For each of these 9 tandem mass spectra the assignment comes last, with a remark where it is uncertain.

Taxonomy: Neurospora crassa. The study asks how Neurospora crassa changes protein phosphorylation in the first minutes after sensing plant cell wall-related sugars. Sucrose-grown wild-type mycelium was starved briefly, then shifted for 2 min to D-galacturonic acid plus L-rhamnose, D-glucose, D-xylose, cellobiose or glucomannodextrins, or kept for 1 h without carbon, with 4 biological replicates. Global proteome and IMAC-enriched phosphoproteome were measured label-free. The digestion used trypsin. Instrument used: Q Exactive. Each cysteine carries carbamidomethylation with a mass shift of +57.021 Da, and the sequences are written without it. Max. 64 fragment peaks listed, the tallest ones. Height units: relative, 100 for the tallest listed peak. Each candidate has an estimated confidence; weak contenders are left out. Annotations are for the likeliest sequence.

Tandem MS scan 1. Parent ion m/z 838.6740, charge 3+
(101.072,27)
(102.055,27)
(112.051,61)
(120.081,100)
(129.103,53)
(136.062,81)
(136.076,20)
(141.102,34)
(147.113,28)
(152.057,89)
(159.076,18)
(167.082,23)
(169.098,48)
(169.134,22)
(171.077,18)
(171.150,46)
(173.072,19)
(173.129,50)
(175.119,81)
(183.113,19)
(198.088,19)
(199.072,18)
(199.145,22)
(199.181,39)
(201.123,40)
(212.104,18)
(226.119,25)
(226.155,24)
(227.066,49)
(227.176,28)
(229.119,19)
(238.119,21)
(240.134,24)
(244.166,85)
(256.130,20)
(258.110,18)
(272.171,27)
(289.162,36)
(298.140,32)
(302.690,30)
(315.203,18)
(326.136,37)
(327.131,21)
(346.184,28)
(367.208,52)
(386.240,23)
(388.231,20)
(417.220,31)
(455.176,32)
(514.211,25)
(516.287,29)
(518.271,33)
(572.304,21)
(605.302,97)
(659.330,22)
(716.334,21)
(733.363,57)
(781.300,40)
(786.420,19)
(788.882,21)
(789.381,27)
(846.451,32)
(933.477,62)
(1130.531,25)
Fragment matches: y1 = 175.119, y2 = 289.162, y3 = 346.184, y4 = 417.220, y5 = 518.271, y6 = 605.302, y7 = 733.363, y8 = 846.451, y9 = 933.477, y7-NH3 = 716.334, imm Q = 101.072, imm F = 120.081
Proposed sequence: FSGGSGPS(+79.97)SDS(+79.97)PADGLSLQSTAGNR selected as M+2
Chance of being right: 20%
Could also be: FSGGS(+79.97)GPSSDS(+79.97)PADGLSLQSTAGNR selected as M+2 [20%]; FSGGSGPSS(+79.97)DS(+79.97)PADGLSLQSTAGNR selected as M+2 [15%]; FS(+79.97)GGSGPSSDS(+79.97)PADGLSLQSTAGNR selected as M+2 [15%]; another sequence or form [30%]
Precursor neutral mass: 2513.000 Da (M+2 peak)

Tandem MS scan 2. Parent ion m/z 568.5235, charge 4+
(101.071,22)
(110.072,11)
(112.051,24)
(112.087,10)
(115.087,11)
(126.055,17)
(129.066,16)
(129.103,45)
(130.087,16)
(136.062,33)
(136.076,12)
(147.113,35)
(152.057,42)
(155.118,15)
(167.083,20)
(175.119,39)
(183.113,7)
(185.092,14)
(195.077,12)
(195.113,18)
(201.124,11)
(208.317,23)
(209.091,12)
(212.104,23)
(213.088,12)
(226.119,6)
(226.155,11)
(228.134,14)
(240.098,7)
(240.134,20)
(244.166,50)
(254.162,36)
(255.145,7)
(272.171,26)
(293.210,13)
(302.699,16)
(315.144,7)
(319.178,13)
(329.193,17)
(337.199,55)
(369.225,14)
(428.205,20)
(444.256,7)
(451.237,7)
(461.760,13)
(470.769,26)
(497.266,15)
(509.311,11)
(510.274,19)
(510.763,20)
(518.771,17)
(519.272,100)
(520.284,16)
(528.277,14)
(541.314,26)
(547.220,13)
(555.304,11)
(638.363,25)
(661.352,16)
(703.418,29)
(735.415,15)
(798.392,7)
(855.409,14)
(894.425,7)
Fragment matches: y1 = 175.119, y4 = 444.256, y5 = 541.314, y6 = 638.363, y7 = 735.415, y3-H2O = 329.193, b2-H2O = 209.091, imm Q = 101.071, imm R-NH3 = 112.087
Proposed sequence: EPGS(+79.97)PDVQQQPPPPPPPPTAR selected as M+2
Chance of being right: 80%
Could also be: another sequence or form [20%]
Precursor neutral mass: 2270.065 Da (M+2 peak)

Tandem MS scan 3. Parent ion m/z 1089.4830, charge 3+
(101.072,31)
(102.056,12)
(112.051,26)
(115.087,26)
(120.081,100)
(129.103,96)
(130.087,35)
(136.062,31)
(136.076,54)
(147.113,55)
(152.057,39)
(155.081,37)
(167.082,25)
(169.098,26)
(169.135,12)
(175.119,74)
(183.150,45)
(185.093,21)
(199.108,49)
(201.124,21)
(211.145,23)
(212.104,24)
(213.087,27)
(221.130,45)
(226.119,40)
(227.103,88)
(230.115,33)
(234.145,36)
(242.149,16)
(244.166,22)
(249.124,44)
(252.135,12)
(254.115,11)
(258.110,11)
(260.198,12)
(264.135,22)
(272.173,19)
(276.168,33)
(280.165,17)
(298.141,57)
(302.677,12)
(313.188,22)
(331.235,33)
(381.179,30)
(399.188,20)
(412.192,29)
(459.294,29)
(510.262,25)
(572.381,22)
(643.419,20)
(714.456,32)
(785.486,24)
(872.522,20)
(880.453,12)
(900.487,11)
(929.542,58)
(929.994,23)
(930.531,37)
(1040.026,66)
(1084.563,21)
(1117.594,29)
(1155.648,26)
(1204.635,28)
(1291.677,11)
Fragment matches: y1 = 147.113, y2 = 260.198, y3 = 331.235, y4 = 459.294, y5 = 572.381, y6 = 643.419, y7 = 714.456, y8 = 785.486, y9 = 872.522, y10 = 929.542, b2 = 249.124, b3 = 412.192, y1-H2O = 129.103, y1-NH3 = 130.087, a2 = 221.130, SAA-H2O internal = 212.104, SAA internal = 230.115, PEA internal = 298.141, ALQ internal = 313.188, TPEA internal = 399.188, imm Q = 101.072, imm E = 102.056, imm F = 120.081, imm Y = 136.076
Proposed sequence: TFYSSSAFS(+79.97)PSSETPEATSSGM(+15.99)GSAAALQALK selected as M+2
Chance of being right: 25%
Could also be: TFYSSSAFSPSSETPEATS(+79.97)SGM(+15.99)GSAAALQALK selected as M+2 [15%]; TFYSSSAFSPSSETPEATSS(+79.97)GM(+15.99)GSAAALQALK selected as M+2 [10%]; TFYSSSAFSPSSETPEAT(+79.97)SSGM(+15.99)GSAAALQALK selected as M+2 [10%]; another sequence or form [40%]
Precursor neutral mass: 3265.427 Da (M+2 peak)

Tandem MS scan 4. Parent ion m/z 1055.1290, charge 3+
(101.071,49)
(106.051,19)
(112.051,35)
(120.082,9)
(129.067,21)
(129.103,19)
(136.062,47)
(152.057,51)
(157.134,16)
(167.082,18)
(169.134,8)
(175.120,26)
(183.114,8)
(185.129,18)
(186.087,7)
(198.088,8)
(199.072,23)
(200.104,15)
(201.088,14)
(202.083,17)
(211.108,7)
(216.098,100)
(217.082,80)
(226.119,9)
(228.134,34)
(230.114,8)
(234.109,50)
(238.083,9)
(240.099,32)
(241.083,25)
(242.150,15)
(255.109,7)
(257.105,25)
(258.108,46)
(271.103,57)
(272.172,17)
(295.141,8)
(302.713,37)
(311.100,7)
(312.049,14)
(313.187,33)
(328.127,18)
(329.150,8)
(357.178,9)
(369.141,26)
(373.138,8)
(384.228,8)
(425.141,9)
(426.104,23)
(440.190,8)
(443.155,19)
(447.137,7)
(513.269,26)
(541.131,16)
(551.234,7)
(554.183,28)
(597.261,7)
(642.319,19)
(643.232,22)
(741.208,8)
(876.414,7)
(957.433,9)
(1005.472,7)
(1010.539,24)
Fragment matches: nothing assigned
Proposed sequence: none found
Precursor neutral mass: 3162.365 Da

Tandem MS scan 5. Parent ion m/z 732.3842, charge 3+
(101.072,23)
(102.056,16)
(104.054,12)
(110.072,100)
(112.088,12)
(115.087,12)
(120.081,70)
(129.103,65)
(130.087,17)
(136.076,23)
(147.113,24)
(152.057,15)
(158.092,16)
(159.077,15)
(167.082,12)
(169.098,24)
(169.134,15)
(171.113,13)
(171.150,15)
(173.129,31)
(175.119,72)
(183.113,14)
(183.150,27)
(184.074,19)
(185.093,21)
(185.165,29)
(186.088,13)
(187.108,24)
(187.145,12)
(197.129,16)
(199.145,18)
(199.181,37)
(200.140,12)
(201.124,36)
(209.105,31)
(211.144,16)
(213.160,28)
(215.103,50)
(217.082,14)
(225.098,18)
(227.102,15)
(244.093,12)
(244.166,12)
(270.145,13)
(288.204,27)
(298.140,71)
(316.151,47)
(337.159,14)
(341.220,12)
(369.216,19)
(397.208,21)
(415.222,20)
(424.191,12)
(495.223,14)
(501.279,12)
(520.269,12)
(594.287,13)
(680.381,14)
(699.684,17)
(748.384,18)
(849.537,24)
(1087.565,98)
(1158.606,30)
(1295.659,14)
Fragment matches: y1 = 175.119, y2 = 288.204, y6 = 748.384, y9 = 1087.565, y10 = 1158.606, y11 = 1295.659, b2 = 215.103, b3 = 316.151, b4 = 415.222, y1-NH3 = 158.092, b3-H2O = 298.140, b4-H2O = 397.208, a2 = 187.108, imm Q = 101.072, imm E = 102.056, imm H = 110.072, imm R-NH3 = 112.088
Proposed sequence: VDTVVVSAQHAPEITTEELR selected as M+1
Chance of being right: 90%
Modified residues: none; Formula: C94H156N26O34; Share of listed intensity explained: 41%; Protein match: S-adenosylmethionine synthase (eth-1, P48466); Precursor neutral mass: 2194.131 Da (M+1 peak)

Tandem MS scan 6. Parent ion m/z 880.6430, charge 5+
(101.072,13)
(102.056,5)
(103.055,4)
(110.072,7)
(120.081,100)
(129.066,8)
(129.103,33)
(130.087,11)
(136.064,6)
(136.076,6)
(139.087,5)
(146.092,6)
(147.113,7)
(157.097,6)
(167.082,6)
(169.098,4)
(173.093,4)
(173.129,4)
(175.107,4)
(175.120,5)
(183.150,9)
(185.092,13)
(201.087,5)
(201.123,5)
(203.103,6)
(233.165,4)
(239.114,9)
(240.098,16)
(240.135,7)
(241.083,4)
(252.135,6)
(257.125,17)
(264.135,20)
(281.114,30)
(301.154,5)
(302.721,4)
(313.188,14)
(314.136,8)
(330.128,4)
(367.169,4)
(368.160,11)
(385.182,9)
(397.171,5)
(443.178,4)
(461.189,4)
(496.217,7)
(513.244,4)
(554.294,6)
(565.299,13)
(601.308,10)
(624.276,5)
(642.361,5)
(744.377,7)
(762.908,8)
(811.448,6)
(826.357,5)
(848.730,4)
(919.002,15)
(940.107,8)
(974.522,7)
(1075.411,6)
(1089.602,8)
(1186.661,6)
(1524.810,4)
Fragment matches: y1 = 147.113, y5 = 565.299, y10 = 1089.602, y11 = 1186.661, y12++ = 642.361, y15 = 1524.810, y15++ = 762.908, y18++ = 919.002, b2 = 201.123, y1-H2O = 129.103, y1-NH3 = 130.087, y9-H2O = 974.522, b7-H2O++ = 385.182, a2 = 173.129, GPP internal = 252.135, PSK internal = 313.188, QQQQ internal = 513.244, PSKPSG internal = 554.294, imm Q = 101.072, imm E = 102.056, imm F = 120.081
Proposed sequence: VTS(+79.97)PPPKPAPTQQQQQQQQQQQPSKPSGPPPVAEKPSSFK selected as M+1
Chance of being right: 35%
Could also be: VTSPPPKPAPT(+79.97)QQQQQQQQQQQPSKPSGPPPVAEKPSSFK selected as M+1 [15%]; another sequence or form [50%]
Precursor neutral mass: 4398.179 Da (M+1 peak)

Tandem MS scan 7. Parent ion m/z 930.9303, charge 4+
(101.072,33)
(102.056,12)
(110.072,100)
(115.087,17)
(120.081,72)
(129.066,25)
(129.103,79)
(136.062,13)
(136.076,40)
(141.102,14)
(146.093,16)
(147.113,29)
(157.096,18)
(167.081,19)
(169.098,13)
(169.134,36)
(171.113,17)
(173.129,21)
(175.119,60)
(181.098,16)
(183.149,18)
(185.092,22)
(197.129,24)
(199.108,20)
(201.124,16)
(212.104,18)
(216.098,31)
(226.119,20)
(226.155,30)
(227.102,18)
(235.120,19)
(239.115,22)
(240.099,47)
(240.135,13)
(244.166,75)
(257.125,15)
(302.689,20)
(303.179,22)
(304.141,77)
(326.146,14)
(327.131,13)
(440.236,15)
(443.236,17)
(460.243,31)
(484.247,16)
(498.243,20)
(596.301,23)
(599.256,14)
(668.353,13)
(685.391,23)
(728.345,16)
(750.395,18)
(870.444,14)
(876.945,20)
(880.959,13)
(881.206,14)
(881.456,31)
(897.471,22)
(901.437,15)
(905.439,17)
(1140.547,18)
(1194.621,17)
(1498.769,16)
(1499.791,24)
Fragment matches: y1 = 175.119, y2 = 303.179, y3 = 440.236, b2 = 257.125, y14-H3PO4++ = 905.439, b2-H2O = 239.115, b2-NH3 = 240.099, b3-H2O = 326.146, b3-NH3 = 327.131, a1 = 101.072, imm E = 102.056, imm H = 110.072, imm Y = 136.076
Proposed sequence: QQSQPTMLYHQPSRES(+79.97)LYQQQQQQQQHQR selected as M+2
Chance of being right: 15%
Could also be: QQSQPT(+79.97)MLYHQPSRESLYQQQQQQQQHQR selected as M+2 [10%]; QQS(+79.97)QPTMLYHQPSRESLYQQQQQQQQHQR selected as M+2 [10%]; QQSQPTMLY(+79.97)HQPSRESLYQQQQQQQQHQR selected as M+2 [5%]; another sequence or form [60%]
Precursor neutral mass: 3719.692 Da (M+2 peak)

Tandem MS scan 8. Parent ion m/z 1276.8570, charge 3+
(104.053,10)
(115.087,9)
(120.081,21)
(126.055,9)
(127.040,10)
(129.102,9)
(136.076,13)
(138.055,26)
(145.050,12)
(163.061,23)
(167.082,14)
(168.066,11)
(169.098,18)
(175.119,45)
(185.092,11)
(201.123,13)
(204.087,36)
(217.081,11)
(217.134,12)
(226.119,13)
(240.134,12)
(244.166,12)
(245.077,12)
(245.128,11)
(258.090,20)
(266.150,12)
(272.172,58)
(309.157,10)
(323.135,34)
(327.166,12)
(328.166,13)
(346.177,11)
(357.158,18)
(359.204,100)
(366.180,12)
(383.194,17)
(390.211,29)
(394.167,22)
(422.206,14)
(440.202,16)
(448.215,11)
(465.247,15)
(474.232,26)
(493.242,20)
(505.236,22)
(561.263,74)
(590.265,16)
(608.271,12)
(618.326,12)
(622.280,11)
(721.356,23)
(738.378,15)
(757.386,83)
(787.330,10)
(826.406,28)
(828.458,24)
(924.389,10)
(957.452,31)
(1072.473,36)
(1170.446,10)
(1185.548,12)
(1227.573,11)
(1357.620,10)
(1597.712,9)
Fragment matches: y1 = 175.119, y2 = 272.172, y3 = 359.204, y4 = 474.232, y5 = 561.263, y7 = 757.386, y8 = 924.389, y10 = 1170.446, b8 = 738.378, y8-H3PO4 = 826.406, y9-H3PO4 = 957.452, y10-H3PO4 = 1072.473, y11-H3PO4 = 1185.548, b4-NH3 = 323.135, b6-NH3 = 493.242, b7-NH3 = 608.271, b8-NH3 = 721.356, SP-H2O internal = 167.082, PA internal = 169.098, SP internal = 185.092, VT internal = 201.123, TD internal = 217.081, GPA internal = 226.119, DE internal = 245.077, PC internal = 258.090, PCV internal = 357.158, PAVD internal = 383.194, imm M = 104.053
Proposed sequence: ANGPAVDLPCVTVDDMTDEADADGDIDMS(+79.97)PVSDSPR selected as M+1
Chance of being right: 55%
Could also be: AN(+0.98)GPAVDLPCVTVDDMTDEADADGDIDMS(+79.97)PVSDSPR [35%]
Protein match: Calcineurin binding protein (NCU01504, Q1K5K7); Precursor neutral mass: 3827.549 Da (M+1 peak)

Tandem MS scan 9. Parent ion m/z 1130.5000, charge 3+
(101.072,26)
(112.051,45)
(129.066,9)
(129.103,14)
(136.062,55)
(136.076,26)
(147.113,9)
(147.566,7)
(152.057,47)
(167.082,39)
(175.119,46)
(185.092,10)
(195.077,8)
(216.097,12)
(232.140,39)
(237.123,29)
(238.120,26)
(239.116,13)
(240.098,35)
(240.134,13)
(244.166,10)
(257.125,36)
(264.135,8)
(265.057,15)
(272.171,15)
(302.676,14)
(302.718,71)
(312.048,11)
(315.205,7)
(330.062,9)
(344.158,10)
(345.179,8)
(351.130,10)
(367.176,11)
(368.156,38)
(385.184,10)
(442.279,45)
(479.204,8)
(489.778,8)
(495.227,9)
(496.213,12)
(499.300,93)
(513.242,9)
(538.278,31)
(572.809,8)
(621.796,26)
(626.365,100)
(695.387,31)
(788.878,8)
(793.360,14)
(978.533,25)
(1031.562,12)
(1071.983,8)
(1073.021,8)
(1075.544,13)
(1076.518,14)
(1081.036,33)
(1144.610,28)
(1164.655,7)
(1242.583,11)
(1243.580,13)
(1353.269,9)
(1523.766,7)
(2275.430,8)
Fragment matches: y1 = 175.119, y2 = 232.140, y4 = 442.279, y6 = 626.365, y7 = 793.360, y10 = 1076.518, b4 = 345.179, y7-H3PO4 = 695.387, y10-H3PO4 = 978.533, y10-H3PO4++ = 489.778, y12-H3PO4 = 1242.583, y12-H3PO4++ = 621.796, b3-H2O = 240.134, SQQ internal = 344.158, QQQ internal = 385.184, QQQQ internal = 513.242, imm Q = 101.072, imm Y = 136.076, y12-H3PO4 isotope = 1243.580
Proposed sequence: GSISQQMQQQQQQQQQYPS(+79.97)PSVS(+79.97)PSPLGR selected as M+2
Chance of being right: 85%
Could also be: another sequence or form [15%]
Modified residues: phosphorylation on S19 and phosphorylation on S23; Formula: C134H217N43O54P2S; Share of listed intensity explained: 34%; Protein match: DUF8004 domain-containing protein (NCU10529, V5IQC9); Precursor neutral mass: 3388.478 Da (M+2 peak)